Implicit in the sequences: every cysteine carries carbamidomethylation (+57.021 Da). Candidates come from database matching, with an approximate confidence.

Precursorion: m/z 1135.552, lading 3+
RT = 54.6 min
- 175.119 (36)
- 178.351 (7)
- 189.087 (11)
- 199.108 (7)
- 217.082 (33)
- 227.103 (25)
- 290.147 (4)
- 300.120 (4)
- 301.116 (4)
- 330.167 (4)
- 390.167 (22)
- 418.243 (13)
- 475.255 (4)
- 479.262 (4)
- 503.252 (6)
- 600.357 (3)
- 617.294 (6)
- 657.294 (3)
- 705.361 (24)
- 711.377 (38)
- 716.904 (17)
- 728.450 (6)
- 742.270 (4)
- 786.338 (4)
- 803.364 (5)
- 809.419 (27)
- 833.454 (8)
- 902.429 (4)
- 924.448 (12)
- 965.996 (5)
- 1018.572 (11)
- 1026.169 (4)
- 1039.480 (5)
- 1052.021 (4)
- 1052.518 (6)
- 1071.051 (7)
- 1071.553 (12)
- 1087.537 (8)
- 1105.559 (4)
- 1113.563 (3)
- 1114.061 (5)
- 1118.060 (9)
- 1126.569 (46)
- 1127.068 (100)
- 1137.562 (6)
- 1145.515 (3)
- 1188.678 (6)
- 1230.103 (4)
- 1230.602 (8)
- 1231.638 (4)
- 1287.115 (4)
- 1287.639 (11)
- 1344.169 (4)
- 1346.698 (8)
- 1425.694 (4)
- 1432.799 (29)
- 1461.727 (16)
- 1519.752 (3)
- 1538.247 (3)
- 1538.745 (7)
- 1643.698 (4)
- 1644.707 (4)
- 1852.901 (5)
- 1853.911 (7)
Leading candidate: SEIPEYLNGEVAGDYGYDPFGLGKKPENFAK (90%)
Calculated mass: 3403.6249 Da | Share of listed intensity explained: 33% | Residues the ladder does not order: S1-E2, P4-L7, G9-V11, G13-D14, Y15-D18, P19-F20, G21-L22, G23-K24, P26-E27, N28-K31
Explained peaks: b2 = 217.082 | y13 = 1432.799 | y6 = 705.361 | int. PEY = 390.167 | y13++ = 716.904 | y9 = 1018.572 | a2 = 189.087 | y7 = 833.454 | y23++ isotope = 1230.602 | y20++ = 1087.537 | y28++ isotope = 1538.745 | int. IPEY = 503.252 | y11 = 1188.678 | y19++ isotope = 1052.518 | int. PEYLN = 617.294 | y17++ = 965.996 | y4 = 479.262 | y24++ = 1287.115 | y23++ = 1230.103 | b3 = 330.167 | int. NGE = 301.116 | y19++ = 1052.021 | int. PFGLGK = 600.357 | y28++ = 1538.247
Further peaks fit a co-eluting peptide: ESTLGFVDLLRDDYVEKDR (2+, m/z 1135.57): y1 = 175.119 | y2 = 290.147 | y3 = 418.243 | y6 = 809.419 | y7 = 924.448 | y8 = 1039.480 | b12 = 1346.698 | b13 = 1461.727 | b16 = 1852.901

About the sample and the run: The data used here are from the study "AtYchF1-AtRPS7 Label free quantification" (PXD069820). Taxon: Arabidopsis thaliana. Conditions of this sample: material: whole seedlings; time: 11 days old. Proteolysis: trypsin. Instrument used: Orbitrap Fusion Lumos. Fragmentation used: HCD.